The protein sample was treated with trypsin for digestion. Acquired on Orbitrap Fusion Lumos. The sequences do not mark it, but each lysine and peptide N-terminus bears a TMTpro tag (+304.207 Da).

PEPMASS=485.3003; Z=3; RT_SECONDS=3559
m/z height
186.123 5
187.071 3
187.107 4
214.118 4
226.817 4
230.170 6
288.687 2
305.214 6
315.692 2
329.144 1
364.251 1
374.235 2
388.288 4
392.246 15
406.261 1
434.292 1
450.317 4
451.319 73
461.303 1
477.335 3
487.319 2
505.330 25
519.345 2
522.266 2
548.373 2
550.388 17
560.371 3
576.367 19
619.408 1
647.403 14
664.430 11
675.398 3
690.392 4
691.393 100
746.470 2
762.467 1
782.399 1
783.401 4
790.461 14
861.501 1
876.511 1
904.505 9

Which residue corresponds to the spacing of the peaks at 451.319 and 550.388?
The match is valine (V): gap 99.069, residue mass 99.068.

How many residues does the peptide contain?
Residue count: 8.

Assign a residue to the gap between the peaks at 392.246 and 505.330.
The distance between the peaks is 113.084, which fits the residue mass of leucine or isoleucine (L/I), 113.084.

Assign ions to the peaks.
451.319 [y1 +K], 550.388 [y2 +V], 664.430 [y3 +N], 392.246 [b1 +S], 505.330 [b2 +L], 576.367 [b3 +A], 691.393 [b4 +D], 790.461 [b5 +V], 904.505 [b6 +N], 434.292 [y1-NH3], 647.403 [y3-NH3], 746.470 [y4-NH3], 861.501 [y5-NH3], 487.319 [b2-H2O], 364.251 [a1], 477.335 [a2], 548.373 [a3], 762.467 [a5], 876.511 [a6], 186.123 [int VN-CO], 187.071 [int AD], 214.118 [int VN], 329.144 [int DVN], 305.214 [intact tag]

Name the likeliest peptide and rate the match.
SLADVNVK 99%

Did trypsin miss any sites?
No, none.

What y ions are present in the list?
y1, y2 and y3.

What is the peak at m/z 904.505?
That's b6 at m/z 904.505, in other words the first 6 residues (SLADVN), charge 1+.

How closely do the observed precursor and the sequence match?
Taking 485.3005 as the calculated m/z, the error equals -0.4 ppm.